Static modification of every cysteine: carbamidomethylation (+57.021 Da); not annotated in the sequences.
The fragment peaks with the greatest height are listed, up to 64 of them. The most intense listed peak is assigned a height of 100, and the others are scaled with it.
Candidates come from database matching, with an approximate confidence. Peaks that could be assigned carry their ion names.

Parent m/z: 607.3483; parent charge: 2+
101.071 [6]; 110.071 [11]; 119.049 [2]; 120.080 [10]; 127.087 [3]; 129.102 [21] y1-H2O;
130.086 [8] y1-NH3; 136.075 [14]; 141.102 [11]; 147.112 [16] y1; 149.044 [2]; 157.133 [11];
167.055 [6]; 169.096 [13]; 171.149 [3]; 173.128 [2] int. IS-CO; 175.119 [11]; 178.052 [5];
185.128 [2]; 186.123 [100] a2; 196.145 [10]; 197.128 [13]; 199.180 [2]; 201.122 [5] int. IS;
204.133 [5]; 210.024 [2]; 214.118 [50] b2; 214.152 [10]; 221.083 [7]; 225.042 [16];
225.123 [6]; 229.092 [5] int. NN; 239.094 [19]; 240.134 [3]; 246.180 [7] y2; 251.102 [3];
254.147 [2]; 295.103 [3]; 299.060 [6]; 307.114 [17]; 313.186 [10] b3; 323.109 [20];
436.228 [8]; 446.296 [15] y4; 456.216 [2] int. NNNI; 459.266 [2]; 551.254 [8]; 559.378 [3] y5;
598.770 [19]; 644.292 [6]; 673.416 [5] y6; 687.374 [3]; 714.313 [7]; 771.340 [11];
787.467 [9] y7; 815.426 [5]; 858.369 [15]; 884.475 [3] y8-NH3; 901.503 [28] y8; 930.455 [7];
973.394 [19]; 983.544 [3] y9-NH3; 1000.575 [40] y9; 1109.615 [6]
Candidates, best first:
- NVVNNNISIVK (0.99)
Modified residues: none
Chemical formula: C52H92N16O17
Theoretical neutral mass: 1212.6826 Da
Mass error: -0.5 ppm
Cleavages seen: 8 of 10
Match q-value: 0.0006
Species: Dictyostelium discoideum
Measured neutral mass: 1212.682 Da
Order taken from the database: N1-V2, S8-I9

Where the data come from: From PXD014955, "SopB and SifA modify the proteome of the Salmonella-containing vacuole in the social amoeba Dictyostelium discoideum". Species listed for the study: Dictyostelium discoideum and Salmonella enterica subsp. enterica serovar Typhimurium str. 14028S. Recorded for this sample: fraction: gel slice 2. enzyme=trypsin. Note that the data were acquired on Q Exactive with HCD fragmentation.